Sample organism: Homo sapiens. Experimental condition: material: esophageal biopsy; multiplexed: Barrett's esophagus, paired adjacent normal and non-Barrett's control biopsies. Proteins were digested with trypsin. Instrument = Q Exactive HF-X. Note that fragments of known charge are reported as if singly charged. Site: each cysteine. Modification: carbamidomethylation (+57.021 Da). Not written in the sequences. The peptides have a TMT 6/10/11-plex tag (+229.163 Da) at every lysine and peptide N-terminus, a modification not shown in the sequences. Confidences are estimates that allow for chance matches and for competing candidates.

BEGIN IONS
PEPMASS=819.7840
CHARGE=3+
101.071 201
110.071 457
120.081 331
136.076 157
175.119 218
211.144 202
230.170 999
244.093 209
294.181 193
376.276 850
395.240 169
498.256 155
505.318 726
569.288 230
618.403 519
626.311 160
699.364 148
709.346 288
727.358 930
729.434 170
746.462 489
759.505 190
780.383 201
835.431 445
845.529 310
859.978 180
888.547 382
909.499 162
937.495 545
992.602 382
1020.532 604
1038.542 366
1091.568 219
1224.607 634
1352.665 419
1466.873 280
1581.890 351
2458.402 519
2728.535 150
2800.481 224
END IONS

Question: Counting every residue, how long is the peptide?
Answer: Its length is 18 residues.

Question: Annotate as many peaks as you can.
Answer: 230.17 = whole tag; 727.36 = b5; 376.28 = y1; 505.32 = y2; 1224.61 = b10; 1020.53 = b8-H2O; 937.50 = b7; 618.40 = y3; 746.46 = y4; 110.07 = immonium H; 1352.67 = b11; 992.60 = y6; 1038.54 = b8; 120.08 = immonium F; 845.53 = y5; 709.35 = b5-H2O; 569.29 = b3; 1091.57 = b9-H2O; 244.09 = int DQ; 211.14 = int PL; 101.07 = immonium Q; 729.43 = y4-NH3; 909.50 = a7; 626.31 = b4; 498.26 = int PLTAD; 699.36 = a5

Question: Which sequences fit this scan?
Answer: HSDGTPLTADQIFVQLEK, 99%

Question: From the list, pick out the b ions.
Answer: b3, b4, b5, b7, b8, b10 and b11.

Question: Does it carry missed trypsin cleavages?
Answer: None present.

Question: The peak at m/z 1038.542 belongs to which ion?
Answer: Ion b8 is the peak at m/z 1038.542: the first 8 residues (HSDGTPLT), charge 1+.